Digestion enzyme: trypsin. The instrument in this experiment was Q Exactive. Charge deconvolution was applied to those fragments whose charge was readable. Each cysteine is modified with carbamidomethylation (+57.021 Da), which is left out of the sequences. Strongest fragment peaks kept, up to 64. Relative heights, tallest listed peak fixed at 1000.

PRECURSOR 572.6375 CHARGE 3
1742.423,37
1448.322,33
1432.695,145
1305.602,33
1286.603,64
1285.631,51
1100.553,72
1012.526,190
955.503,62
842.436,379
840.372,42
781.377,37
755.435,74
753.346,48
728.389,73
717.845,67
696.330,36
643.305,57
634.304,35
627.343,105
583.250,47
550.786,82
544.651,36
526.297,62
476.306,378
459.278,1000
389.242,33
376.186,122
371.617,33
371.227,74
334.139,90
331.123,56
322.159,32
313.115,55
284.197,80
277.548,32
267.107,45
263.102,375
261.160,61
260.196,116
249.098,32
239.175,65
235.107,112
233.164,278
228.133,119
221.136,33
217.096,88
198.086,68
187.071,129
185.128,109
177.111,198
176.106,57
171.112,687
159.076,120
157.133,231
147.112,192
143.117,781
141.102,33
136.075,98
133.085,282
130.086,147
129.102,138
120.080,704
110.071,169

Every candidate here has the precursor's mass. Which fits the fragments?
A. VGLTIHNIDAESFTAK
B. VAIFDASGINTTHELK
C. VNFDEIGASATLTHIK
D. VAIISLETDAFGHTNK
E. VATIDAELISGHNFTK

Answer: B
Matched b and y ion counts: 2 for A, 13 for B, 2 for C, 6 for D and 2 for E.

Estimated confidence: very strong
Ion assignments: H immonium at 110.071, F immonium at 120.080, y1-H2O+ at 129.102, y1-NH3+ at 130.086, a2+ at 143.117, y1+ at 147.112, int(AI-CO) at 157.133, int(AS) at 159.076, b2+ at 171.112, int(AI) at 185.128, int(DA) at 187.071, int(IN) at 228.133, int(IF-CO) at 233.164, int(FD-CO) at 235.107, int(HE-H2O) at 249.098, y2+ at 260.196, int(IF) at 261.160, int(FD) at 263.102, int(HE) at 267.107, b3+ at 284.197, int(DASG) at 331.123, int(FDA) at 334.139, y3-H2O+ at 371.227, int(IFD) at 376.186, y3+ at 389.242, y4+ at 526.297, y5+ at 627.343, y6+ at 728.389, y7+ at 842.436, y8+ at 955.503, y9+ at 1012.526, y12+ at 1285.631, y13+ at 1432.695